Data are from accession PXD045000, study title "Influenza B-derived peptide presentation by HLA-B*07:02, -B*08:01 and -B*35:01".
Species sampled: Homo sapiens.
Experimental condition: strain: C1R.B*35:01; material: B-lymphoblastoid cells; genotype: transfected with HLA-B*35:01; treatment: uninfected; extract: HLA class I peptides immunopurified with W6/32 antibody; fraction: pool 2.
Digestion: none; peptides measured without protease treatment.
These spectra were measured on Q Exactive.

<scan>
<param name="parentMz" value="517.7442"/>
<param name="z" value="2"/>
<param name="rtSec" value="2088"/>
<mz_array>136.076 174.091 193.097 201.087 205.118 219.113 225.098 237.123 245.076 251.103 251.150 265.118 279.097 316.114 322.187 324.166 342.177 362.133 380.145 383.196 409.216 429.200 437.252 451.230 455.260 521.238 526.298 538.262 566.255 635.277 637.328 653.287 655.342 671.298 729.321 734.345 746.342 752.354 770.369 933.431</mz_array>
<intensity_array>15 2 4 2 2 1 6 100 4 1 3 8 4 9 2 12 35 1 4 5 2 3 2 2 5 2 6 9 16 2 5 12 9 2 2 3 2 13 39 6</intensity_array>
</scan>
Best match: TYDEAIHSV
Confidence: confident, 99%
Formula: C45H67N11O17
Calculated monoisotopic mass: 1033.4716 Da
Matched intensity: 82%
Protein's organism: Homo sapiens
Order not fixed by the main ion series: S8-V9
Peak annotations: immonium Y at 136.076; EA internal at 201.087; y2 at 205.118; HS internal at 225.098; a2 at 237.123; DE internal at 245.076; YD-28 internal at 251.103; IH internal at 251.150; b2 at 265.118; YD internal at 279.097; DEA internal at 316.114; AIH internal at 322.187; y3-18 at 324.166; y3 at 342.177; b3-18 at 362.133; b3 at 380.145; DEAI internal at 429.200; y4-18 at 437.252; EAIH internal at 451.230; y4 at 455.260; y5 at 526.298; y6-18 at 637.328; y6 at 655.342; y7-18 at 752.354; y7 at 770.369; y8 at 933.431